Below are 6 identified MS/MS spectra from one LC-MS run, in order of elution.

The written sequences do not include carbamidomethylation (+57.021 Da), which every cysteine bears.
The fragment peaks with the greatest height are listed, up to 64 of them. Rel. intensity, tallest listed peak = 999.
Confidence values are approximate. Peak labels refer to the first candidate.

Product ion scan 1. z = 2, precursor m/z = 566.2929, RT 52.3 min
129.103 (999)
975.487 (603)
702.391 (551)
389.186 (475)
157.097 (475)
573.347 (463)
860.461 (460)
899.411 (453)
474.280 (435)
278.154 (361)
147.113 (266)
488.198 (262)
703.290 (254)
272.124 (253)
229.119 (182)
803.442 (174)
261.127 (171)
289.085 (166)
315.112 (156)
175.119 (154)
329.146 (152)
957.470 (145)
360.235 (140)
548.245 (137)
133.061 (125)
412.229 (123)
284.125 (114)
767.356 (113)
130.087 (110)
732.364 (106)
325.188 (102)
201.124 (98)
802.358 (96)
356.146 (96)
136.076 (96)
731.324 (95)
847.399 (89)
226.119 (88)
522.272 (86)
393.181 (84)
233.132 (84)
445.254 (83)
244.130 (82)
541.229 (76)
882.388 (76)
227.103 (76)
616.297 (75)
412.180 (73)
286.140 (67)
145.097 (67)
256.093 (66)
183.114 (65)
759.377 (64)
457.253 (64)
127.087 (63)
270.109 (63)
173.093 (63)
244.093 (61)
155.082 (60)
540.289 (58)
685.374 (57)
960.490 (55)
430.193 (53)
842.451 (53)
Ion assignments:
- 147.113: y1
- 360.235: y3
- 474.280: y4
- 573.347: y5
- 702.391: y6
- 803.442: y7
- 860.461: y8
- 975.487: y9
- 157.097: b1
- 272.124: b2
- 329.146: b3
- 430.193: b4
- 130.087: y1-NH3
- 457.253: y4-NH3
- 842.451: y8-H2O
- 957.470: y9-H2O
- 412.180: b4-H2O
- 541.229: b5-H2O
- 129.103: a1
- 244.130: a2
- 201.124: internal-EV-CO
- 229.119: internal-EV
Hits:
1. [Carbamyl]-LDGTEVNGRK - 99%
Calculated mass: 1130.5680 Da
Backbone bonds with an ion: 8 of 9
Source protein: Serine/arginine-rich splicing factor 4 (SRSF4, Q08170)
Residues: 160-169
Order not shown by the fragments: G8-R9
Apparently also in the isolation window: M[Oxidation]LQPCGPPADKPEEN (3+, m/z 566.92): y1 133.061, b2 261.127, b3 389.186, y4 488.198, y5 616.297, b6 703.290, y6 731.324, y7 802.358, y8 899.411

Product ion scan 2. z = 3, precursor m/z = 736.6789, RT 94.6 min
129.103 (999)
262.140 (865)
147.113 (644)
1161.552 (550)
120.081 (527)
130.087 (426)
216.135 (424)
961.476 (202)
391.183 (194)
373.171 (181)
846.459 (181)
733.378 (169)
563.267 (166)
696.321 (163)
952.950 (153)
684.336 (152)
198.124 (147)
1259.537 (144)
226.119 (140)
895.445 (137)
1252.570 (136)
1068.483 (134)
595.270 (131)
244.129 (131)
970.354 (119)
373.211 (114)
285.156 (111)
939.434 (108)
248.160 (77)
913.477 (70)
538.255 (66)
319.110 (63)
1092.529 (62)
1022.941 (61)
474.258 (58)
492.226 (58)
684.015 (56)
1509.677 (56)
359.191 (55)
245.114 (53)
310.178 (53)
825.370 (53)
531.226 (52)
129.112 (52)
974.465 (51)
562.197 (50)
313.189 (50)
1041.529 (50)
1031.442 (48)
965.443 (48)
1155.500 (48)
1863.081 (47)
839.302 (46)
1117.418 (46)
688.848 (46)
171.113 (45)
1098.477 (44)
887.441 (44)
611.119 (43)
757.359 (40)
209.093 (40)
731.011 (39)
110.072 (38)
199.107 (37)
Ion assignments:
- 147.113: y1
- 262.140: y2
- 391.183: y3
- 538.255: y4
- 595.270: y5
- 696.321: y6
- 825.370: y7
- 1068.483: y10
- 1155.500: y11
- 1252.570: y12
- 1509.677: y14
- 1031.442: b18++
- 129.103: y1-H2O
- 130.087: y1-NH3
- 245.114: y2-NH3
- 373.171: y3-H2O
- 939.434: b7-NH3
- 965.443: b17-NH3++
- 1022.941: b18-NH3++
- 244.129: a2
- 731.011: p-NH3+++
- 198.124: internal-QP-CO
- 226.119: internal-QP
- 120.081: immonium F
Hits:
1. [Carbamyl]-DLRRDEQPSGSVETGFEDK - 99%
Calculated mass: 2207.0091 Da
Backbone bonds with an ion: 11 of 18
Source protein: Poly(A) RNA polymerase, mitochondrial (MTPAP, Q9NVV4)
Residues: 39-57
Order not shown by the fragments: D1-D5, E6-Q7, G10-V12

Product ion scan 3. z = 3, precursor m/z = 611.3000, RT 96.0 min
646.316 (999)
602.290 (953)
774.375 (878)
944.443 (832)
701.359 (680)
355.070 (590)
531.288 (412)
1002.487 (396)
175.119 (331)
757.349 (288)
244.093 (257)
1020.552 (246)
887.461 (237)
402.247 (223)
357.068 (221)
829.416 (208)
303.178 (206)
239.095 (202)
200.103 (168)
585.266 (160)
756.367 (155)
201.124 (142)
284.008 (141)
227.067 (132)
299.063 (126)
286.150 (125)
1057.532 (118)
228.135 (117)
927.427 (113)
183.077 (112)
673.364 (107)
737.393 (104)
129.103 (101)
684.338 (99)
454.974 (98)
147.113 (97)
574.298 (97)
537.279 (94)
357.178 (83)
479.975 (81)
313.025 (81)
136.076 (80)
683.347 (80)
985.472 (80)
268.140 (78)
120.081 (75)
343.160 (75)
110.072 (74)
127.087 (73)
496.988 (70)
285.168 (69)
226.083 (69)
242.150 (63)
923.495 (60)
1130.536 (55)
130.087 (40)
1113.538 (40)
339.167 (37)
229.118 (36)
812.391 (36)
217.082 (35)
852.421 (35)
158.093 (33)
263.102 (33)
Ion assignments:
- 175.119: y1
- 303.178: y2
- 402.247: y3
- 531.288: y4
- 646.316: y5
- 774.375: y6
- 887.461: y7
- 1002.487: y8
- 1130.536: y9
- 285.168: b2
- 602.290: b5
- 701.359: b6
- 829.416: b7
- 944.443: b8
- 1057.532: b9
- 158.093: y1-NH3
- 286.150: y2-NH3
- 756.367: y6-H2O
- 757.349: y6-NH3
- 268.140: b2-NH3
- 585.266: b5-NH3
- 683.347: b6-H2O
- 684.338: b6-NH3
- 812.391: b7-NH3
- 574.298: a5
- 673.364: a6
- 201.124: internal-EV-CO
- 217.082: internal-SE
- 228.135: internal-VQ
- 229.118: internal-EV
- 242.150: internal-LQ
- 244.093: internal-QD
- 339.167: internal-EVQ-H2O
- 343.160: internal-VQD
- 357.178: internal-EVQ
Hits:
1. QRTSEVQDLQDEVQR with an M+1 precursor - 90%
Calculated mass: 1829.8868 Da
Backbone bonds with an ion: 11 of 14
Source protein: Epidermal growth factor receptor substrate 15 (EPS15, P42566)
Residues: 365-379
Order not shown by the fragments: Q1-R2, T3-E5

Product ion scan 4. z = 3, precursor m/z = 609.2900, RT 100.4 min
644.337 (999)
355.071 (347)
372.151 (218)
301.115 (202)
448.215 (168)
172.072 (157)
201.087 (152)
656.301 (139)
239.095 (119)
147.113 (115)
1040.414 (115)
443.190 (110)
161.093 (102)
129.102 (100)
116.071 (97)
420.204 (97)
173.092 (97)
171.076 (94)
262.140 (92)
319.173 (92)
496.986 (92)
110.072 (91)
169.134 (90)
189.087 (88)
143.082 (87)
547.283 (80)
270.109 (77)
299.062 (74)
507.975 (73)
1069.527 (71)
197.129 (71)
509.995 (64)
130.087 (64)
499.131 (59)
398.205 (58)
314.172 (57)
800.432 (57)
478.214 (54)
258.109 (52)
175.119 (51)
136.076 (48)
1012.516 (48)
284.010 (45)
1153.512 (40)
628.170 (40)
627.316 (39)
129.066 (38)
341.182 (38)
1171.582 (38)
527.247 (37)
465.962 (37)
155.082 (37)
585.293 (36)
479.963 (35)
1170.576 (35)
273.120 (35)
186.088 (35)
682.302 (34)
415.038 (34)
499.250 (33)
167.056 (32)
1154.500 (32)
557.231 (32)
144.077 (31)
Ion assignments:
- 175.119: y1
- 319.173: y3
- 448.215: y4
- 547.283: y5
- 644.337: y6
- 800.432: y8
- 1012.516: y10
- 1069.527: y11
- 1170.576: y12
- 172.072: b2
- 301.115: b3
- 372.151: b4
- 443.190: b5
- 557.231: b6
- 656.301: b7
- 627.316: y6-NH3
- 144.077: a2
- 273.120: a3
- 143.082: internal-AA
- 155.082: internal-GP
- 169.134: internal-VP-CO
- 173.092: internal-AE-CO
- 186.088: internal-AN
- 197.129: internal-VP
- 201.087: internal-AE
- 270.109: internal-GPD
- 1171.582: y12 isotope
Hits:
1. [Carbamyl]-GAEAANVTGPDGVPVEGSR - 90%
Calculated mass: 1824.8602 Da
Backbone bonds with an ion: 14 of 18
Source protein: Y-box-binding protein 3 (YBX3, P16989)
Residues: 151-169
Order not shown by the fragments: G1-A2, P10-D11, G12-V13, G17-S18

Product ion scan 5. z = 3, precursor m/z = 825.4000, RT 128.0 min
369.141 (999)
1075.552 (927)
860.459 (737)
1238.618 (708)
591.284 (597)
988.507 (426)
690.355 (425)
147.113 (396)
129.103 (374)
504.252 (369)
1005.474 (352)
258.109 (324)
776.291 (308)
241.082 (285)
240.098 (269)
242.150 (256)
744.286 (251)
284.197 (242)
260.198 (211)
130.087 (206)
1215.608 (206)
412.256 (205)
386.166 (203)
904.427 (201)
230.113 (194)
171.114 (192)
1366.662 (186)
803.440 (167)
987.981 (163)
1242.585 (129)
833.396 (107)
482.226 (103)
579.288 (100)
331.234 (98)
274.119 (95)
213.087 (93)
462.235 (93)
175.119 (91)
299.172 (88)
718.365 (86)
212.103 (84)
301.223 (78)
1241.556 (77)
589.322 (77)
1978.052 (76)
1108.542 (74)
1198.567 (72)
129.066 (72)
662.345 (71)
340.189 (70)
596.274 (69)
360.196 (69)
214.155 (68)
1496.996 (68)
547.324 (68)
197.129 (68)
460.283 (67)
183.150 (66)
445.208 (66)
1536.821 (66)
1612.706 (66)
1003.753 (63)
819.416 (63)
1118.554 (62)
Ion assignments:
- 147.113: y1
- 260.198: y2
- 331.234: y3
- 460.283: y4
- 589.322: y5
- 718.365: y6
- 833.396: y7
- 904.427: y8
- 1005.474: y9
- 1118.554: y10
- 1215.608: y11
- 987.981: y17++
- 1108.542: y19++
- 258.109: b2
- 386.166: b3
- 129.103: y1-H2O
- 130.087: y1-NH3
- 1198.567: y11-NH3
- 240.098: b2-H2O
- 241.082: b2-NH3
- 369.141: b3-NH3
- 482.226: b4-NH3
- 596.274: b5-NH3
- 1241.556: b10-NH3
- 230.113: a2
- 340.189: internal-EPL
Hits:
1. QEQINCVTREPLTADEEEALK with an M+1 precursor - 90%
Calculated mass: 2472.1802 Da
Backbone bonds with an ion: 14 of 20
Source protein: Bromodomain adjacent to zinc finger domain protein 1A (BAZ1A, Q9NRL2)
Residues: 759-779
Order not shown by the fragments: Q1-E2, N5-E10

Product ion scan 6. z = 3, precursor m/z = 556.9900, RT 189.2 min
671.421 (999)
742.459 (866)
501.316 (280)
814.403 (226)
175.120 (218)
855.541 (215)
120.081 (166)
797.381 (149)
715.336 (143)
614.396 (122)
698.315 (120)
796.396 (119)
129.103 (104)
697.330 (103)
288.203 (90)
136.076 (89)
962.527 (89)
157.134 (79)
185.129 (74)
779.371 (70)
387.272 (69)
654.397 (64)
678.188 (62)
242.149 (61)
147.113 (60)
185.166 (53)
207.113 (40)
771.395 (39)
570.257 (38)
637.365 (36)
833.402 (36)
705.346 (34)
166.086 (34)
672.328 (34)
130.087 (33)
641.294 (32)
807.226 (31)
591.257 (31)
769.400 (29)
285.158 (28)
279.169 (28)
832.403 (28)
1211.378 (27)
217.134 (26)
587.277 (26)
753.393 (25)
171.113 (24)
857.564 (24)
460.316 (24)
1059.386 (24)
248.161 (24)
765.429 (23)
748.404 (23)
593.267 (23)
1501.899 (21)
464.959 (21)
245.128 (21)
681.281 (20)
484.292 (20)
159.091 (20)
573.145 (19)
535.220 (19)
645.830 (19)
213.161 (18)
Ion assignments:
- 175.120: y1
- 288.203: y2
- 387.272: y3
- 501.316: y4
- 614.396: y5
- 671.421: y6
- 742.459: y7
- 855.541: y8
- 587.277: b5
- 715.336: b7
- 814.403: b8
- 484.292: y4-NH3
- 654.397: y6-NH3
- 570.257: b5-NH3
- 641.294: b6-NH3
- 697.330: b7-H2O
- 698.315: b7-NH3
- 796.396: b8-H2O
- 797.381: b8-NH3
- 157.134: internal-IA-CO
- 171.113: internal-GL
- 185.129: internal-IA
- 185.166: internal-VI-CO
- 213.161: internal-VI
- 242.149: internal-IAG
- 285.158: internal-GLN
Hits:
1. [Carbamyl]-QATKDAGVIAGLNVLR - 90%
Calculated mass: 1667.9319 Da
Backbone bonds with an ion: 10 of 15
Order not shown by the fragments: Q1-D5, A6-G7

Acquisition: The sample analysed here came from Homo sapiens. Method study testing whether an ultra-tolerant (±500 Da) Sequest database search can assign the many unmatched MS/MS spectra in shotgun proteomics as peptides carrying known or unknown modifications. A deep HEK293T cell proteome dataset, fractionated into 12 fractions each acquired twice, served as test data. Sample details: strain: HEK293T; material: cells; method: Q Exactive, data-dependent MS/MS. Enzymatic digestion was performed using trypsin. Fragmented by HCD.